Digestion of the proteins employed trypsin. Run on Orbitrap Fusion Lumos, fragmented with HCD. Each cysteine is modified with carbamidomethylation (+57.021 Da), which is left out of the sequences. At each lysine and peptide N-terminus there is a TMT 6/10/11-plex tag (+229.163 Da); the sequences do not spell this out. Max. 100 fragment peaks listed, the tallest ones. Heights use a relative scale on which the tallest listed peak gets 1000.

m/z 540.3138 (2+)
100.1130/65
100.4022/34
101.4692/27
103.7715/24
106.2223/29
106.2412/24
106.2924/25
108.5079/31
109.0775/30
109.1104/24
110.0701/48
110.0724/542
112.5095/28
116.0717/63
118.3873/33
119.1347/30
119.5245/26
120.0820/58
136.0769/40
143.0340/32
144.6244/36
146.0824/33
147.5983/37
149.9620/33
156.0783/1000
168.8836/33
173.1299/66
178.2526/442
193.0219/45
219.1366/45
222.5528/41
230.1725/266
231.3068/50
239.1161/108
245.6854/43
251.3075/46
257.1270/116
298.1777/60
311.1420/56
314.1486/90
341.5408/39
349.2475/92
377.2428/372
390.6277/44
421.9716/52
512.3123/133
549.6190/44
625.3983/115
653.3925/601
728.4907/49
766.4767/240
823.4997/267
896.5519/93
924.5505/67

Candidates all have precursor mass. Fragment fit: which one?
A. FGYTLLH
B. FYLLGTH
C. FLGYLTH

(B)
b and y ions matched in the spectrum: 3 for A, 8 for B and 5 for C.

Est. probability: 90%
Fragment matches:
y1: 156.0783
b3: 653.3925
Imm-H: 110.0724
b1: 377.2428
b5: 823.4997
intact tag: 230.1725
b4: 766.4767
a2: 512.3123
y2: 257.1270
a3: 625.3983
y2-H2O: 239.1161
a6: 896.5519
a1: 349.2475
y3: 314.1486
b6: 924.5505
Imm-F: 120.0820
Imm-Y: 136.0769